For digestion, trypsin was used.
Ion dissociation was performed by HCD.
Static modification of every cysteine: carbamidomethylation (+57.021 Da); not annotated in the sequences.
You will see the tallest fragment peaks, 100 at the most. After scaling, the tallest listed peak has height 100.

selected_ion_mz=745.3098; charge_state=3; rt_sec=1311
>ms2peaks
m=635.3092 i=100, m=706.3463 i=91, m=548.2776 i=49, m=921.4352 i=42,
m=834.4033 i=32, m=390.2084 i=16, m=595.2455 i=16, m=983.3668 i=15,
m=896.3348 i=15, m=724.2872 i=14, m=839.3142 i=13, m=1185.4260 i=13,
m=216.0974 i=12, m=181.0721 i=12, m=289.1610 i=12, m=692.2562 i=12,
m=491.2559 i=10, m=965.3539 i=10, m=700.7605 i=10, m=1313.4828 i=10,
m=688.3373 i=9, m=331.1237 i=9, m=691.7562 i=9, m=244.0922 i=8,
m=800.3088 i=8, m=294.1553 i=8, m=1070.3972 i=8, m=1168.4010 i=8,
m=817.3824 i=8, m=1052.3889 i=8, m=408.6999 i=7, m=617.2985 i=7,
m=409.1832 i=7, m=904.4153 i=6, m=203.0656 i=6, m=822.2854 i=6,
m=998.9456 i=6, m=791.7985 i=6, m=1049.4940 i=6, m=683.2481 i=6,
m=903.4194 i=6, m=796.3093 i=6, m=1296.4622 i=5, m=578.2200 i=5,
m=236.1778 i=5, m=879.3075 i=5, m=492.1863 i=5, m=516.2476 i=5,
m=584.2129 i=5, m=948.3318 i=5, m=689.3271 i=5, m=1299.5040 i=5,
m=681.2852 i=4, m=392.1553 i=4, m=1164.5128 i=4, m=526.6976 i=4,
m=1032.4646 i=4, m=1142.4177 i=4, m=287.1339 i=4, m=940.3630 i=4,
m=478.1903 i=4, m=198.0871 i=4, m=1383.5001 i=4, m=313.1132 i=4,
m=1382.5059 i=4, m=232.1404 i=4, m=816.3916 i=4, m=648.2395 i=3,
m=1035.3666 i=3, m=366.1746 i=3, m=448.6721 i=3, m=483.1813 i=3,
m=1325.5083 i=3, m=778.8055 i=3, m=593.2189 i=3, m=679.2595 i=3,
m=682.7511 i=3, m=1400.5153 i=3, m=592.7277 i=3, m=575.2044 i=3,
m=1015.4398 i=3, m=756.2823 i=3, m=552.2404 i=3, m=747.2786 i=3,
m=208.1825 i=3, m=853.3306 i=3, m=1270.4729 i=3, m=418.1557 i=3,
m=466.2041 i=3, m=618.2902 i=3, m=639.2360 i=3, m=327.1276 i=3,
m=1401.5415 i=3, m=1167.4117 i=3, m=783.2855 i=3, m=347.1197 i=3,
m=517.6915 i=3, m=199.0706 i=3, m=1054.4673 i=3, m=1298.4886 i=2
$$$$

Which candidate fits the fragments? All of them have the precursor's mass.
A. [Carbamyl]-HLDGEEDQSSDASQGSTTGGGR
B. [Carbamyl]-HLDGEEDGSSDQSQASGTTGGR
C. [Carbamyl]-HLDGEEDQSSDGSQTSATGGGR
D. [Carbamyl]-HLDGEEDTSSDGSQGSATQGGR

Candidate B, [Carbamyl]-HLDGEEDGSSDQSQASGTTGGR.

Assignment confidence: very strong
Assigned peaks: {"635.3092": "y7", "706.3463": "y8", "548.2776": "y6", "921.4352": "y10", "834.4033": "y9", "390.2084": "y4", "595.2455": "b5", "983.3668": "b9", "896.3348": "b8", "724.2872": "b6", "839.3142": "b7", "1185.4260": "b11", "216.0974": "int. QS", "181.0721": "b1", "289.1610": "y3", "692.2562": "b13-H2O^2 13C", "491.2559": "y5", "965.3539": "b9-H2O", "700.7605": "b13^2", "1313.4828": "b12", "688.3373": "y8-H2O", "331.1237": "int. SDQ", "691.7562": "b13-H2O^2", "244.0922": "int. DQ", "800.3088": "b15^2", "294.1553": "b2", "1070.3972": "b10", "817.3824": "y9-NH3", "1052.3889": "b10-H2O", "408.6999": "y9-H2O^2", "617.2985": "y7-H2O", "409.1832": "b3", "904.4153": "y10-NH3", "203.0656": "int. SD", "791.7985": "b15-NH3^2", "1049.4940": "y11", "903.4194": "y10-H2O", "1296.4622": "b12-NH3", "492.1863": "b9^2", "516.2476": "y11-H2O^2", "584.2129": "b11-H2O^2", "1164.5128": "y12", "526.6976": "b10-H2O^2", "1032.4646": "y11-NH3", "287.1339": "int. SQA", "198.0871": "int. QS-H2O", "1383.5001": "b13-NH3", "313.1132": "int. SDQ-H2O", "1382.5059": "b13-H2O", "232.1404": "y2", "816.3916": "y9-H2O", "648.2395": "b12-H2O^2", "448.6721": "b8^2", "483.1813": "b9-H2O^2", "593.2189": "b11^2", "1400.5153": "b13", "756.2823": "b14-NH3^2", "418.1557": "int. SSDQ", "466.2041": "b4", "1167.4117": "b11-H2O", "347.1197": "int. DGSS"}